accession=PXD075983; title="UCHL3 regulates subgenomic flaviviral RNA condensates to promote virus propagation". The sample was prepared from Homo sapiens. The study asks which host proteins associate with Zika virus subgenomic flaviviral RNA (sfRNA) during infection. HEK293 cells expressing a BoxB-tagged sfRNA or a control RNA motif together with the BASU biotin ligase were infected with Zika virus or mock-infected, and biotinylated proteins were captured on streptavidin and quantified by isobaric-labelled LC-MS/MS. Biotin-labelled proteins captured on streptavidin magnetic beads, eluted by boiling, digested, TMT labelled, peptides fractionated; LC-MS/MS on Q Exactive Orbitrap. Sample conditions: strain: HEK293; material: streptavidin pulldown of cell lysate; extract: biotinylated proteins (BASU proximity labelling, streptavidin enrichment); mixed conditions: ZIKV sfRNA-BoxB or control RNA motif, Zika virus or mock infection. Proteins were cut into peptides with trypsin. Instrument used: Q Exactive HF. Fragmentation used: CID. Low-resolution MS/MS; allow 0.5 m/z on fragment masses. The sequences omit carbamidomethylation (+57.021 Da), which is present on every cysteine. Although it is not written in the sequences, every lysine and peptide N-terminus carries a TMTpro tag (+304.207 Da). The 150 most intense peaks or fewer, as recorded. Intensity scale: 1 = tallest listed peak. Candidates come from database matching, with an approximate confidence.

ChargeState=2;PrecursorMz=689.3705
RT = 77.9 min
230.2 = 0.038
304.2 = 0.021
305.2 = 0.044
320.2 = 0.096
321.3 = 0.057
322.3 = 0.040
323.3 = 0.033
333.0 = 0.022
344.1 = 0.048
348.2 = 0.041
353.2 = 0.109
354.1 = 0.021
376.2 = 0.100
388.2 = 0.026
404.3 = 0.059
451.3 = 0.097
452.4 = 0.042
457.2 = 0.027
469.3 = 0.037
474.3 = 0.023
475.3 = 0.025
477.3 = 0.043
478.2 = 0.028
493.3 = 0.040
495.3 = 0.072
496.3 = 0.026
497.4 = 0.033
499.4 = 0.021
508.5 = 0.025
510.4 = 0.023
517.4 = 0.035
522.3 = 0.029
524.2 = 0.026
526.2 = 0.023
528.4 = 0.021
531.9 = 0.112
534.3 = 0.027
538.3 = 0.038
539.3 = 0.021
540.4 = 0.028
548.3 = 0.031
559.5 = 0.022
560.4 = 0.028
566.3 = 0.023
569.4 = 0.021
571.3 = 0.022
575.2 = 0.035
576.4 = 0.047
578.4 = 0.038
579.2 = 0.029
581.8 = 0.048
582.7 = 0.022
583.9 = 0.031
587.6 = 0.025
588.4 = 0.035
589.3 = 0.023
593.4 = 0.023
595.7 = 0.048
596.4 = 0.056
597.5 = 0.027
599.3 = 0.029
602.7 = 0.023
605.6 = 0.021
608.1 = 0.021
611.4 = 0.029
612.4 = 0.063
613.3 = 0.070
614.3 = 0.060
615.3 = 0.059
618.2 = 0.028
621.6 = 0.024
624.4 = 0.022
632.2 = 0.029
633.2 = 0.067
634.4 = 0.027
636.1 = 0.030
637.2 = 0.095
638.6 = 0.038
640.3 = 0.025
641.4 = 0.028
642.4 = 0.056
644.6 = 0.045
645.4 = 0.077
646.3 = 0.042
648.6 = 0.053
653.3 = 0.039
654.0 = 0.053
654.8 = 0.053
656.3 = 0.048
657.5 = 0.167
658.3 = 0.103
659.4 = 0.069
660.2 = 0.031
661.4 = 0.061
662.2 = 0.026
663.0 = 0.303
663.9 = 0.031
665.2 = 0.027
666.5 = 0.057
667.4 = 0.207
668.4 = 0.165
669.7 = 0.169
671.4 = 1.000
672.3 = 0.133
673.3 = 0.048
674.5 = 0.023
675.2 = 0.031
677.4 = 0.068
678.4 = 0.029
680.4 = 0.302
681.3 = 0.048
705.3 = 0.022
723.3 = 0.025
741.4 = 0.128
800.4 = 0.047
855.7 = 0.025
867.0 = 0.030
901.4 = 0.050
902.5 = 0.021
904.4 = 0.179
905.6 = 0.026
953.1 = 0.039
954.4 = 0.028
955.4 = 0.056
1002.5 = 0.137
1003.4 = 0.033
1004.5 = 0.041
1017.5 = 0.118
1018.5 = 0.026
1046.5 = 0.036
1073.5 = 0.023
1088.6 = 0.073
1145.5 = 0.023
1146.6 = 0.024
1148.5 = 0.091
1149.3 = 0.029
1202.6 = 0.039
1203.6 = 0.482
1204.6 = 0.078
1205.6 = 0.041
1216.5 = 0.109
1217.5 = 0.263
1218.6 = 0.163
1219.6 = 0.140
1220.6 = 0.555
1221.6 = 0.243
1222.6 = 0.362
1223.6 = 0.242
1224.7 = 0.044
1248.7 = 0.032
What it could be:
* ATTYYLADR [0.99]
Modifications: only the fixed ones
Molecular formula: C56[13C]7H97N13[15N]2O19
Matched intensity: 21%
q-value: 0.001
Order not shown by the fragments: none
Labelled peaks:
344.1	y3-NH3
348.2	a1
376.2	b1
451.3	y7(2+)
457.2	y4-NH3
474.3	y4
477.3	b2
578.4	b3
637.2	y5
680.4	prec-H2O(2+)
741.4	b4
800.4	y6
901.4	y7
902.5	y7 iso1
904.4	b5
905.6	b5 iso1
1002.5	y8
1003.4	y8 iso1
1017.5	b6
1018.5	b6 iso1
1088.6	b7
1203.6	b8
1204.6	b8 iso1